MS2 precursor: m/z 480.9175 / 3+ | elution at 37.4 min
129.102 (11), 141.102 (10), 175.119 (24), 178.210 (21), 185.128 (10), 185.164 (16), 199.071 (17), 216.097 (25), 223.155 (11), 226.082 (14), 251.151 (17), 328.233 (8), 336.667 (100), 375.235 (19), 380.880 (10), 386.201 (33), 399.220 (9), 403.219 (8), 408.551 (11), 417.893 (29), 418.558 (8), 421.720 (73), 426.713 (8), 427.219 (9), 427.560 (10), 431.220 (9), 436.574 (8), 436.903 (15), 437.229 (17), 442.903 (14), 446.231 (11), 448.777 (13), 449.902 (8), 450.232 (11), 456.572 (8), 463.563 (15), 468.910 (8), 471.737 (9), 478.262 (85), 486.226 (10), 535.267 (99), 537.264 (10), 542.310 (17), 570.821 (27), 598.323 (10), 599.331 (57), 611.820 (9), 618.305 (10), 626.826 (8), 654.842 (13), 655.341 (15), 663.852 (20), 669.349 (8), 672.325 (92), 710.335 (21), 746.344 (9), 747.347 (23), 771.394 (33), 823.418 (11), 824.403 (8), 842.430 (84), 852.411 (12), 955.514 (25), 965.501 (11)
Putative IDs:
1) NEK(gg)IAVHC(cam)TVR, probability 99%
Precursor mass error: +0.2 ppm
Bond coverage: 9 of 10
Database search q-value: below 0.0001
Observed mass: 1439.731 Da
Assignments: 336.667 [y5^2], 535.267 [y4], 672.325 [y5], 478.262 [y8^2], 842.430 [y7], 421.720 [y7^2], 599.331 [y9^2], 771.394 [y6], 386.201 [y6^2], 955.514 [y8], 216.097 [a2], 175.119 [y1], 663.852 [y10^2], 375.235 [y3], 655.341 [y10-17^2], 226.082 [b2-18], 442.903 [y10^3], 654.842 [y10-18^2], 185.128 [int. IA]

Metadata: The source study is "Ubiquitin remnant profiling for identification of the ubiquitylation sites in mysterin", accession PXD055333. The sample comes from Homo sapiens. The sample: strain: HEK293T; material: cells; genotype: mysterin RING finger and ATPase mutant (H4014N/K2426A/K2775A) overexpression; extract: K-ε-GG ubiquitin remnant peptide enrichment. Protease used: trypsin. Fragmentation: HCD; instrument: Orbitrap Fusion Lumos.